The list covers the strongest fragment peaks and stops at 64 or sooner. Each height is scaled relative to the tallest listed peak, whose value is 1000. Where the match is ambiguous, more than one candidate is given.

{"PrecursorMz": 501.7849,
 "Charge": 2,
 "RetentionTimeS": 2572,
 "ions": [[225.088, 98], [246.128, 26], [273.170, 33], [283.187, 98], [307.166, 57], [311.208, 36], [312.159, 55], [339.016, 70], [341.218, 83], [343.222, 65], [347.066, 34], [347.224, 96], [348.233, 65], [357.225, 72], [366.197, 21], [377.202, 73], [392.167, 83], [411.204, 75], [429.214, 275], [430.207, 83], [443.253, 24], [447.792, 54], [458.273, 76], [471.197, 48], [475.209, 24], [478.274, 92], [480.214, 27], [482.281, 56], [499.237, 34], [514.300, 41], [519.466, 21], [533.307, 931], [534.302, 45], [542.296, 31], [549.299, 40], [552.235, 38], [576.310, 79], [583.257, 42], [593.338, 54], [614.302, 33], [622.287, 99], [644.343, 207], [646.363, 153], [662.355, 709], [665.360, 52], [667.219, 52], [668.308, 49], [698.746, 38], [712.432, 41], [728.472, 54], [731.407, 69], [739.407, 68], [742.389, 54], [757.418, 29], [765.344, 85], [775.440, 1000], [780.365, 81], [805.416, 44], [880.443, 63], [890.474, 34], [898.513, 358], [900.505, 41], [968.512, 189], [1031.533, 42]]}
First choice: NLIEWISK (prob. 95%)
Modified residues: none
Chemical formula: C47H75N11O13
Calculated mass: 1001.5546 Da
Bond coverage: 4 of 7
Protein match: Uncharacterized protein (Fjoh_3605, A5FDV1)
Species: Flavobacterium johnsoniae
Precursor neutral mass: 1001.555 Da
Order taken from the database: N1-L2, I6-K8
Identified fragments:
b3	341.218
y3	347.224
internal-IEW-H2O	411.204
internal-IEW	429.214
y4	533.307
internal-LIEW	542.296
y5-H2O	644.343
y5	662.355
y6-H2O	757.418
y6	775.440

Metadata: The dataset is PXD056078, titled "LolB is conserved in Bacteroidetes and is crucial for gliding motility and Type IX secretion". The sample was sourced from Flavobacterium johnsoniae. Protease for the digest: trypsin. MS used: timsTOF Pro.